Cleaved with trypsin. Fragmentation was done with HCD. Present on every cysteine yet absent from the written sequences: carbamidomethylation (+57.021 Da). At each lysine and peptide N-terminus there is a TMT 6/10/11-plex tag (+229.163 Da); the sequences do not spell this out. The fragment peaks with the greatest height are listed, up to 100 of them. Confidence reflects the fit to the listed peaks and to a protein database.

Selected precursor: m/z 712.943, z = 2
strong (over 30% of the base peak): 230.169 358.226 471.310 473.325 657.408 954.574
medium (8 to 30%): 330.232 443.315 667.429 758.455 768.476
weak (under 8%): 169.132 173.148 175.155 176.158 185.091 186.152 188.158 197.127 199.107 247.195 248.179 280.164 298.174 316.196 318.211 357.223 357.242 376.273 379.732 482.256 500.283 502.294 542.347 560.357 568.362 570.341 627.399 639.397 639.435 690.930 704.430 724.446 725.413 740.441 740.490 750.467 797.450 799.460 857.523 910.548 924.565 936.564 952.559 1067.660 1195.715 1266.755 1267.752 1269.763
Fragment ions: 376.273: y1, 473.325: y2, 560.357: y3, 657.408: y4, 758.455: y5, 379.732: y5(2+), 857.523: y6, 954.574: y7, 1067.660: y8, 358.226: b1, 471.310: b2, 568.362: b3, 667.429: b4, 768.476: b5, 952.559: b7, 542.347: y3-18, 639.397: y4-18, 740.441: y5-18, 936.564: y7-18, 750.467: b5-18, 330.232: a1, 443.315: a2, 639.435: a4, 924.565: a7, 704.430: precursor-17(2+), 169.132: internal-PV-28, 185.091: internal-PS, 197.127: internal-PV, 199.107: internal-TP, 280.164: internal-PVT-18, 298.174: internal-PVT, 482.256: internal-PVTPS, 230.169: tag ion
Call: QIPVTPSPK
Conf.: 99%
Modifications: only the fixed ones; Explained intensity: 89%; Cleavages seen: 8 of 8; Observed mass: 1423.871 Da